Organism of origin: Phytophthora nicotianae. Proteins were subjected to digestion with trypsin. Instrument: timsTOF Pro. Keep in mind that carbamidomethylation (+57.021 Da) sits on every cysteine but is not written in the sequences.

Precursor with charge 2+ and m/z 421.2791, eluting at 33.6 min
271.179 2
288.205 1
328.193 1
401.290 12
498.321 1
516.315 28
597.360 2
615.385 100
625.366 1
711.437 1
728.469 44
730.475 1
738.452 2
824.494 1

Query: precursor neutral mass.
840.544 Da, which is the difference m/z − 1.00728 multiplied by 2.

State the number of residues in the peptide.
Residue count: 7.

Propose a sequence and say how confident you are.
LLVDLLR (confidence 0.99)

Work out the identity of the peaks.
271.179: y2-17, 288.205: y2, 401.290: y3, 516.315: y4, 615.385: y5, 711.437: y6-17, 728.469: y6

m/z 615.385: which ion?
The signal at m/z 615.385 corresponds to y5, namely the last 5 residues (VDLLR), charge 1+.